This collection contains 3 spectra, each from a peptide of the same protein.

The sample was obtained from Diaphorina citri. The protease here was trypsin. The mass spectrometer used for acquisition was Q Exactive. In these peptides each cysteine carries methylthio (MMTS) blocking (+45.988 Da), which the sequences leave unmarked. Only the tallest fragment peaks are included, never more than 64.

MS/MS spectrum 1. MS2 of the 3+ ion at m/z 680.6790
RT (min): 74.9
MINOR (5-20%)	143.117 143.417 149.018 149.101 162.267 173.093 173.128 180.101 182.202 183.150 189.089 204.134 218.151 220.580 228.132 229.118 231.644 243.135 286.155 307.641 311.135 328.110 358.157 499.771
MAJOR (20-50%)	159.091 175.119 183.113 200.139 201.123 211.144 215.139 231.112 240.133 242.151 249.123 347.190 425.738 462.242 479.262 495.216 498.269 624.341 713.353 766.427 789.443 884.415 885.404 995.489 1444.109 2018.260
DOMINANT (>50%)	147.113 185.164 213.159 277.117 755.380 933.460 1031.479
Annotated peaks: 147.113 y1, 218.151 y2, 183.113 y3^2, 479.262 y4, 240.133 y4^2, 755.380 y6, 884.415 y7, 1031.479 y8, 213.159 b2, 766.427 b7, 200.139 y2-H2O, 201.123 y2-NH3, 462.242 y4-NH3, 185.164 a2, 249.123 int. FE-CO, 277.117 int. FE, 286.155 int. VW, 159.091 immonium W
Interpretation: VIVWNGPSGVFEFENFAK
Estimated confidence: very strong, 99%

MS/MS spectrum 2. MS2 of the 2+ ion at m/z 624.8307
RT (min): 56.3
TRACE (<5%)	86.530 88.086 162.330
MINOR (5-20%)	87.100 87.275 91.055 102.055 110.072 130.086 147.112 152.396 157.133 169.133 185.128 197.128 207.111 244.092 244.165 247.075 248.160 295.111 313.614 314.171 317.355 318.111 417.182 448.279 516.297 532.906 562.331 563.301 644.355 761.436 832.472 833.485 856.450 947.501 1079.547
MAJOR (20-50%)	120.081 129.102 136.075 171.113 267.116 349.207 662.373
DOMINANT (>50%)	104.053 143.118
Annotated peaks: 147.112 y1, 248.160 y2, 349.207 y3, 448.279 y4, 563.301 y5, 662.373 y6, 761.436 y7, 832.472 y8, 947.501 y9, 171.113 b2, 417.182 b4, 129.102 y1-H2O, 130.086 y1-NH3, 644.355 y6-H2O, 143.118 a2, 247.075 int. MD, 314.171 int. VVD, 318.111 int. MDA, 104.053 immonium M
Interpretation: GIMDAVVDVTTK
Estimated confidence: very strong, 99%

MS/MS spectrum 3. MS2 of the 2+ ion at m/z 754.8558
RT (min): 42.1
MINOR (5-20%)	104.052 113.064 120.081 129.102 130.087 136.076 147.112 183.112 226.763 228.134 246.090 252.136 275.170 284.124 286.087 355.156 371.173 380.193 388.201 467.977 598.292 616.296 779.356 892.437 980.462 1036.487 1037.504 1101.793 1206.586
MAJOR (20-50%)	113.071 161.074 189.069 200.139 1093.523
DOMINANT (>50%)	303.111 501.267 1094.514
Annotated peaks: 147.112 y1, 275.170 y3, 501.267 y5, 616.296 y6, 779.356 y7, 892.437 y8, 1036.487 y10, 1093.523 y11, 1206.586 y12, 189.069 b2, 303.111 b3, 129.102 y1-H2O, 130.087 y1-NH3, 200.139 y2-H2O, 598.292 y6-H2O, 286.087 b3-NH3, 161.074 a2, 228.134 int. NI, 246.090 int. MN, 284.124 int. PEG, 104.052 immonium M, 136.076 immonium Y
Interpretation: GMNIGGSLYDPEGAK
Estimated confidence: very strong, 99%

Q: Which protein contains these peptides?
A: Phosphoglycerate kinase (LOC103510946, A0A1S3D5F9).

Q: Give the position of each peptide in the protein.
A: GMNIGGSLYDPEGAK (248-262), VIVWNGPSGVFEFENFAK (331-348), GIMDAVVDVTTK (352-363).

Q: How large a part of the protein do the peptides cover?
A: The peptides include 45 of the 415 residues of the protein (11%).